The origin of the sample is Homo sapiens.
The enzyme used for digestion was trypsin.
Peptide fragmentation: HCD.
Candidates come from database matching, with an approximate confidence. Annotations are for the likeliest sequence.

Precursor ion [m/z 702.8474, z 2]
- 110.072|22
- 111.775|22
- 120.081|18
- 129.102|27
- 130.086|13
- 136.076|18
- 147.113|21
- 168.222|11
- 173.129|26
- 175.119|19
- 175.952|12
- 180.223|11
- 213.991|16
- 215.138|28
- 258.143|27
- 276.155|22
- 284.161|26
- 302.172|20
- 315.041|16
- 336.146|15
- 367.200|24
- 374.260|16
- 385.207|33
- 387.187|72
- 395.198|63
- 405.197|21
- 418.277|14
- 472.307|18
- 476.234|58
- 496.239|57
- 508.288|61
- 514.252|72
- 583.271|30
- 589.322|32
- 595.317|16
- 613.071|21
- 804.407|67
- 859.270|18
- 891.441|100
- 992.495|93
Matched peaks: y1 +K at 147.11, y2 +E at 276.16, y3 +E at 405.20, y4 +A at 476.23, y5 +L at 589.32, y7 +SQ at 804.41, y8 +S at 891.44, y9 +T at 992.50, b5 at 514.25, y1-H2O at 129.10, y1-NH3 at 130.09, y2-H2O at 258.14, y3-H2O at 387.19, b4-H2O at 395.20, b5-H2O at 496.24, b6-H2O at 583.27, internal-LT at 215.14, internal-TSL-H2O at 284.16, internal-TSL at 302.17
Proposed sequence: (pyro)-QTSLTSSQLAEEK (99%)
Modifications: cyclisation to pyroglutamate on the N-terminus
Calculated mass: 1403.6780 Da
Error: +1.6 ppm
Explained intensity: 67%
Species: Homo sapiens
Measured neutral mass: 1403.680 Da
Order not shown by the fragments: Q1-L4, S7-Q8